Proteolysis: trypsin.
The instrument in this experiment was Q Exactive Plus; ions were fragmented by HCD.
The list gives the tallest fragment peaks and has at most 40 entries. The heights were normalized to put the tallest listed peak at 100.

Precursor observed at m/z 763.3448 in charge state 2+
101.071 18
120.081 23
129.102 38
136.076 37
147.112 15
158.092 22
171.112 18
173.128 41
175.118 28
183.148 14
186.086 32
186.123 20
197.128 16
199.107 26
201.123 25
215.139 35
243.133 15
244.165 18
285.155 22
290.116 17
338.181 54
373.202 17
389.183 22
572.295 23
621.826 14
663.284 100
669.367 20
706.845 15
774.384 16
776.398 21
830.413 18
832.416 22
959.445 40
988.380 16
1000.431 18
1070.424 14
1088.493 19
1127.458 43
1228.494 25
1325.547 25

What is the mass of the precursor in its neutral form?
That works out to 1524.675 Da: (m/z − 1.00728) × 2.

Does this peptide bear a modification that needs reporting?
Yes, the peptide bears deamidation on N11.

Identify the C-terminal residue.
Residue: arginine (R).

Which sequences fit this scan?
SIPTGPDEEFN[Deamidated]YR
Certainty: 0.98

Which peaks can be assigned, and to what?
| m/z | ion |
|---|---|
| 120.081 | F immonium |
| 136.076 | Y immonium |
| 158.092 | y1-NH3 |
| 171.112 | int PT-CO |
| 173.128 | a2 |
| 175.118 | y1 |
| 199.107 | int PT |
| 201.123 | b2 |
| 338.181 | y2 |
| 663.284 | y11++ |
| 1070.424 | y8 |
| 1127.458 | y9 |
| 1228.494 | y10 |
| 1325.547 | y11 |

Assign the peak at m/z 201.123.
That's b2 at m/z 201.123, in other words the first 2 residues (SI), charge 1+.

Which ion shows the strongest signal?
For m/z 663.284, the assignment is y11++: the last 11 residues (PTGPDEEFNYR), charge 2+.